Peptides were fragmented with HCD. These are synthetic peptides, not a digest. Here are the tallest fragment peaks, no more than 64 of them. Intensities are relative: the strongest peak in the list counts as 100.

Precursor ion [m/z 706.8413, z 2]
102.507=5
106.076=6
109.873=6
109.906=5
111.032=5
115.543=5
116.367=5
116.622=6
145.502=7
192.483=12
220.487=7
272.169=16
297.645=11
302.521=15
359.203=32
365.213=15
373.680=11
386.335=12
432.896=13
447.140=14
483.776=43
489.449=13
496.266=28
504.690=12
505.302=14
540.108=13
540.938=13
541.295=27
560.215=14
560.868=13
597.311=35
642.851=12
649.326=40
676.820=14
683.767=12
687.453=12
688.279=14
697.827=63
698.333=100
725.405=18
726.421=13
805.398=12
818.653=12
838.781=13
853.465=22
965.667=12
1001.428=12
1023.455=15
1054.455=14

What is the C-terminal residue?
Arginine [R].

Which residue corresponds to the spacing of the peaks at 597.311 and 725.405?
The spacing of 128.094 matches lysine (K), whose residue mass is 128.095.

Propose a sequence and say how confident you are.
{"DSEDLQKTHSPR": "very high, 99%"}

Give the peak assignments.
698.333 precursor-NH3++, 697.827 precursor-H2O++, 483.776 y(8)++, 649.326 y(11)++, 597.311 y(5), 359.203 y(3), 496.266 y(4), 541.295 y(9)++, 853.465 y(7), 725.405 y(6), 272.169 y(2), 688.279 b(6), 560.215 b(5), 447.140 b(4)

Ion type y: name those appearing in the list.
y2, y3, y4, y5, y6, y7, y8, y9 and y11.

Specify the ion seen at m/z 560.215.
The peak at m/z 560.215 comes from b(5), that is, the first 5 residues (DSEDL), charge 1+.

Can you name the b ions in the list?
b4, b5 and b6.

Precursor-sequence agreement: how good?
By calculation the m/z is 706.8419, which means an error of -0.8 ppm.